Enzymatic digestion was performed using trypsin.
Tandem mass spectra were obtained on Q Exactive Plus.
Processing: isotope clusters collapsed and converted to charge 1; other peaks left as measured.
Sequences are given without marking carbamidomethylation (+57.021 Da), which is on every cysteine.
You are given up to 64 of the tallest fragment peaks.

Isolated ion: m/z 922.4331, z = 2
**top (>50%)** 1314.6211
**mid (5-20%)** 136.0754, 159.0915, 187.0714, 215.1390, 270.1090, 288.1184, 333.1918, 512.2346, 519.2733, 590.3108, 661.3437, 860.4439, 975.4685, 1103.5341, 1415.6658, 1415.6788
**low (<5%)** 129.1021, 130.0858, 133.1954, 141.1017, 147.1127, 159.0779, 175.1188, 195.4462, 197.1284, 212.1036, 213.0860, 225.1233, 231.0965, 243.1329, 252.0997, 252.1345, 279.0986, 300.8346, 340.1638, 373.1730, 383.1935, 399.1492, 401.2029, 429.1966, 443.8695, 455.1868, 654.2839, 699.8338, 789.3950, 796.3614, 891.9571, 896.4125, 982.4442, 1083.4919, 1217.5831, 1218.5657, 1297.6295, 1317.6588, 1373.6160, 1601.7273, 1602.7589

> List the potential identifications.
EIGETPNQDAQAAWWK
Confidence: very high, 99%
Other contenders: none close

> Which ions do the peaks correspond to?
1314.6211	y_11
187.0714	int GE
215.1390	a_2
333.1918	y_2
1415.6658	y_12
519.2733	y_3
661.3437	y_5
288.1184	int GET
590.3108	y_4
860.4439	y_7
159.0915	imm. W
270.1090	int GET-H2O
512.2346	b_5-H2O
975.4685	y_8
1103.5341	y_9
243.1329	b_2
1601.7273	y_14
1217.5831	y_10
212.1036	int PN
455.1868	int PNQD
429.1966	b_4
225.1233	b_2-H2O
213.0860	int ET-H2O
401.2029	a_4
789.3950	y_6
147.1127	y_1
699.8338	y_12-NH3 2+
159.0779	int GE-CO
340.1638	int PNQ
654.2839	int PNQDAQ
231.0965	int ET
130.0858	y_1-NH3
129.1021	y_1-H2O